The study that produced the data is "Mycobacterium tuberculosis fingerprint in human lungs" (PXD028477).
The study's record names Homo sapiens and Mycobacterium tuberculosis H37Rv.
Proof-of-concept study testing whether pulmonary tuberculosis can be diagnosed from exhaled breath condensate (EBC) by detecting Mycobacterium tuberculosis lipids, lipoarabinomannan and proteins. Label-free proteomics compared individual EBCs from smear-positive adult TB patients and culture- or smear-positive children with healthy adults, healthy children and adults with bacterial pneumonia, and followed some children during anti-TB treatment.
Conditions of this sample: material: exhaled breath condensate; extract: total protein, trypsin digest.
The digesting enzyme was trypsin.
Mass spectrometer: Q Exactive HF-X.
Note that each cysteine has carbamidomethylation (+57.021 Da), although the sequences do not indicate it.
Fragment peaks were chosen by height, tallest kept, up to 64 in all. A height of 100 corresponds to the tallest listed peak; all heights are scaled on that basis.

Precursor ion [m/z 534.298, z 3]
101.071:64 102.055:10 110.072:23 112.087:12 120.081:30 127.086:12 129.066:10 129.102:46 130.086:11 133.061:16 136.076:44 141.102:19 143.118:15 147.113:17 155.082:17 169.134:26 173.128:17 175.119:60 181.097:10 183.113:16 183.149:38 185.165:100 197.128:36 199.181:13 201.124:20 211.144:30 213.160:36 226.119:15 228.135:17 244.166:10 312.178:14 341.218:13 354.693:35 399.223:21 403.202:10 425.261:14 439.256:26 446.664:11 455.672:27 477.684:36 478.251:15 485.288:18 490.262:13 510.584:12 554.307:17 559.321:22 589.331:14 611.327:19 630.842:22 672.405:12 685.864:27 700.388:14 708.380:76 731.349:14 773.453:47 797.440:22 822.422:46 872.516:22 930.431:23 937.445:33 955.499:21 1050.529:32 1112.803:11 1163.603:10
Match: IVQPLLDNPGEIHR - confident, 99%
Chemical formula: C71H117N21O21
Monoisotopic mass: 1599.8733 Da
Matched intensity: 44%
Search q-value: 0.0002
Organism: Mycobacterium tuberculosis
Measured neutral mass: 1599.872 Da
Marked peaks: {"Q immonium": 101.071, "E immonium": 102.055, "H immonium": 110.072, "R-17 immonium": 112.087, "y1": 175.119, "a2": 185.165, "b2": 213.160, "y2": 312.178, "b3": 341.218, "y6^2+": 354.693, "y7-17^2+": 403.202, "y3": 425.261, "int(PLLD)": 439.256, "y4": 554.307, "y5": 611.327, "y11^2+": 630.842, "y12-18^2+": 685.864, "y6": 708.380, "y7": 822.422, "y8": 937.445, "y9": 1050.529}
Probably co-isolated: VPVTIVVGER, charge 2, m/z 534.82; its peaks: b2 197.128, y5 559.321, y6 672.405, y7 773.453, y8 872.516